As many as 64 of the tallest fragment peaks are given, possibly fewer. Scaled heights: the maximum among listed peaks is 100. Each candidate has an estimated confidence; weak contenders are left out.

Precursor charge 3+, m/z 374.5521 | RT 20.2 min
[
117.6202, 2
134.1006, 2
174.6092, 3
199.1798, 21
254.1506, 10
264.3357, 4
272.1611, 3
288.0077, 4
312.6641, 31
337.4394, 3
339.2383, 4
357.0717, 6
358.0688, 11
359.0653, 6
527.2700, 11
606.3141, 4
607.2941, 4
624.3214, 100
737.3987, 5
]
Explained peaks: y4 527.27 | y5 +P 624.32 | y5++ 312.66 | y6 +I 737.40 | y5-H2O 606.31 | y5-NH3 607.29 | a2 199.18 | internal LGT-H2O 254.15 | internal LGT 272.16
Candidate peptides:
1) LLGTIPSHQR, 0.90
Chemical formula: C49H84N16O14
Monoisotopic mass: 1120.6353 Da
Share of listed intensity explained: 81%
Bonds covered: 3 of 9
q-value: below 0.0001
Source protein: HTH-type transcriptional regulatory protein GabR (gabR, A0A0D8FXC1)
Residues: 203-212
Protein's organism: Ferrimicrobium acidiphilum

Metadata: The specimen is from Ferrimicrobium acidiphilum DSM 19497. Experimental condition: strain: DSM 19497; material: cells. The digesting enzyme was trypsin. Fragmentation: HCD; instrument: Orbitrap Fusion.